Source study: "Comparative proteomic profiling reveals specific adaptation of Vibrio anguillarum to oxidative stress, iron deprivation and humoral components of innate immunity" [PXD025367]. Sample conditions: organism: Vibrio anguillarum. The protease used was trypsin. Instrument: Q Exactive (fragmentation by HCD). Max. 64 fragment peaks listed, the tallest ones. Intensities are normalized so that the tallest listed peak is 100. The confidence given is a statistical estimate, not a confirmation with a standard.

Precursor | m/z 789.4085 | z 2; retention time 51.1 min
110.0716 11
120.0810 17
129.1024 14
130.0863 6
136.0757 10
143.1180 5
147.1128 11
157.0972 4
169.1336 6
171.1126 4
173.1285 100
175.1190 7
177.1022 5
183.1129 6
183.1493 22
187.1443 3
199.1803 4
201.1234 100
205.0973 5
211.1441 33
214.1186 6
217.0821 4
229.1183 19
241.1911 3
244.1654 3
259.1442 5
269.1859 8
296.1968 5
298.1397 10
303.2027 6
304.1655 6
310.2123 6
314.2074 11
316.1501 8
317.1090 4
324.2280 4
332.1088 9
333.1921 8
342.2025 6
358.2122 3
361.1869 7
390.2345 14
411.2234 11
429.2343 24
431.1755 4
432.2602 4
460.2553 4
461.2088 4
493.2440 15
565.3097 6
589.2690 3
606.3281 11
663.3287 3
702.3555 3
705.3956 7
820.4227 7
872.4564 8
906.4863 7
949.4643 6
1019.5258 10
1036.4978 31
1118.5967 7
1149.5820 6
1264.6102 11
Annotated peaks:
| m/z | ion |
|---|---|
| 129.1024 | y(1)-H2O |
| 130.0863 | y(1)-NH3 |
| 147.1128 | y(1) |
| 157.0972 | internal-GV |
| 173.1285 | a(2) |
| 183.1129 | b(2)-H2O |
| 201.1234 | b(2) |
| 217.0821 | internal-SE |
| 229.1183 | internal-ID |
| 296.1968 | b(3)-H2O |
| 298.1397 | internal-DIS-H2O |
| 303.2027 | y(3) |
| 314.2074 | b(3) |
| 316.1501 | internal-DIS |
| 332.1088 | internal-SED |
| 342.2025 | internal-LID |
| 390.2345 | y(4) |
| 411.2234 | b(4)-H2O |
| 429.2343 | b(4) |
| 431.1755 | internal-SEDV |
| 493.2440 | y(5) |
| 606.3281 | y(6) |
| 705.3956 | y(7) |
| 820.4227 | y(8) |
| 949.4643 | y(9) |
| 1036.4978 | y(10) |
| 1149.5820 | y(11) |
| 1264.6102 | y(12) |
Peptide: SLIDISEDVLCSGVK (99%)
Calculated monoisotopic mass: 1576.8018 Da
Error: +0.4 ppm
Share of listed intensity explained: 65%
Cleavages seen: 12 of 14
Order not shown by the fragments: S1-L2, G13-V14